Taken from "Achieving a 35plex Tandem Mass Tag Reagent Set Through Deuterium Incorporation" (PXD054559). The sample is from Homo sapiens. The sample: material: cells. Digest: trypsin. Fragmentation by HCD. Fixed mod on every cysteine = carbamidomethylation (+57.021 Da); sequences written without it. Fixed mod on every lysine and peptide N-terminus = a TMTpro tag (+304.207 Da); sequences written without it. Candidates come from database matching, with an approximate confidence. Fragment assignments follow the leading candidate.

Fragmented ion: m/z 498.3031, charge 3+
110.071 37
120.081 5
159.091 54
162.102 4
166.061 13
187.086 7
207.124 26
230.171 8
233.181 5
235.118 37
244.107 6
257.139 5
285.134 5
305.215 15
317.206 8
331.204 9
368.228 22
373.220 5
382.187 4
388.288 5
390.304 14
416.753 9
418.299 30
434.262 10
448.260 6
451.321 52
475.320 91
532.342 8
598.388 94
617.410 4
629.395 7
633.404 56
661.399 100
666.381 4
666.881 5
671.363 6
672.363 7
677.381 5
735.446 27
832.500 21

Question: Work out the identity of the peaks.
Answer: 451.321 [y1 +K], 598.388 [y2 +F], 735.446 [y3 +H], 368.228 [y3++], 832.500 [y4 +P], 416.753 [y4++], 418.299 [b1 +I], 475.320 [b2 +G], 661.399 [b3 +W], 448.260 [b5++ +PH], 390.304 [a1], 633.404 [a3], 207.124 [int. PH-CO], 235.118 [int. PH], 244.107 [int. GW], 257.139 [int. HF-CO], 285.134 [int. HF], 382.187 [int. PHF], 110.071 [immonium H], 120.081 [immonium F], 159.091 [immonium W], 305.215 [tag ion]

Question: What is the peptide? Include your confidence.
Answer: IGWPHFK (confident)